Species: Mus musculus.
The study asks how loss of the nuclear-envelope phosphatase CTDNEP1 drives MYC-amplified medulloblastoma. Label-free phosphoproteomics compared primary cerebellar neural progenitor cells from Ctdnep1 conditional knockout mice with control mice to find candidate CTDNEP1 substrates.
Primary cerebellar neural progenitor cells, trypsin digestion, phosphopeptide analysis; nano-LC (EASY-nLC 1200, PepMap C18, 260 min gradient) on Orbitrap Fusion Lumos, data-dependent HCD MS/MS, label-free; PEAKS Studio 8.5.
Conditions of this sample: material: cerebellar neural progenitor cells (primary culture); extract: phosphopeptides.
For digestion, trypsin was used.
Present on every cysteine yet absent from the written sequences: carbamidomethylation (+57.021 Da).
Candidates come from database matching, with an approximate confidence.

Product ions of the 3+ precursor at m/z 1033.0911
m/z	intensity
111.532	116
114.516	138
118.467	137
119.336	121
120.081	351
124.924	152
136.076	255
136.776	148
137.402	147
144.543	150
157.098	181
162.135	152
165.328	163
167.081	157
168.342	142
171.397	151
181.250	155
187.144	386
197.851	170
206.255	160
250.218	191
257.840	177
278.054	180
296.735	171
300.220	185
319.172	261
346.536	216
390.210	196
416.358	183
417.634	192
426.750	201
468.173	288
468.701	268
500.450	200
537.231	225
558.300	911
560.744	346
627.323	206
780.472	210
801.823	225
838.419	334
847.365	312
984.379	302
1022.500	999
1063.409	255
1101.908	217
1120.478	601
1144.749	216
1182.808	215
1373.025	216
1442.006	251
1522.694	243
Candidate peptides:
1) TIS[+79.9663]IDENMEPSPTGDFYPSPNS[+79.9663]PAAGSR, very low, 30%
2) T[+79.9663]ISIDENMEPSPTGDFYPSPNS[+79.9663]PAAGSR, very low, 25%
3) TISIDENMEPS[+79.9663]PTGDFYPSPNS[+79.9663]PAAGSR, very low, 25%
Precursor neutral mass: 3096.251 Da
Annotated peaks, taking the likeliest candidate:
imm F 120.08
imm Y 136.08
a2 187.14
y3 319.17
y4 390.21
y9^2 468.70
y6 558.30
y11^2 560.74
y7-H3PO4 627.32
y9-H3PO4 838.42
b8 984.38
y11-H3PO4 1022.50
y11 1120.48